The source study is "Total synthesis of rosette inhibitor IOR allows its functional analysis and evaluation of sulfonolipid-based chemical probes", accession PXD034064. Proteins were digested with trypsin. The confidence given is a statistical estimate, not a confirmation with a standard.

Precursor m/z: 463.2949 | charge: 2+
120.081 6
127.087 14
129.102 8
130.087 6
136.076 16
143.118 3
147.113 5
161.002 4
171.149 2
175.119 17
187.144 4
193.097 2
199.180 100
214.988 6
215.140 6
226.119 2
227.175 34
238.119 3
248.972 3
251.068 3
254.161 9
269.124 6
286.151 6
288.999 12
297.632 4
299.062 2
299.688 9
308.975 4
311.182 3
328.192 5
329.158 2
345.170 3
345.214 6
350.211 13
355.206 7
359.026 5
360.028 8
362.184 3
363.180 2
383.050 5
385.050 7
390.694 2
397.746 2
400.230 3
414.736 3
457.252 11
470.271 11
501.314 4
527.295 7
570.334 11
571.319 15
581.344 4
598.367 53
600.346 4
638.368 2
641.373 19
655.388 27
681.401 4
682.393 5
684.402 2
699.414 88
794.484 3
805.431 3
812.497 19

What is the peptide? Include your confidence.
LITPRPTK, 99%

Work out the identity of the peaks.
{"129.102": "y1-H2O", "130.087": "y1-NH3", "147.113": "y1", "187.144": "internal IT-CO", "199.180": "a2", "215.140": "internal IT", "227.175": "b2", "254.161": "internal PR", "299.688": "y5 2+", "345.214": "y3", "350.211": "y6 2+", "355.206": "internal TPR", "397.746": "y7-H2O 2+", "501.314": "y4", "581.344": "y5-NH3", "598.367": "y5", "681.401": "y6-H2O", "682.393": "y6-NH3", "699.414": "y6", "794.484": "y7-H2O", "812.497": "y7"}

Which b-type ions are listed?
b2.

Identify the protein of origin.
Pyruvate kinase (PTSG_00497, F2TWM6, Salpingoeca rosetta), residues 397 to 404.

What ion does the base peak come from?
Identity of m/z 199.180: a2 - the first 2 residues (LI), charge 1+, minus CO.

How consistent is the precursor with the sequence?
Referenced to the computed m/z of 463.2951, the error is -0.4 ppm.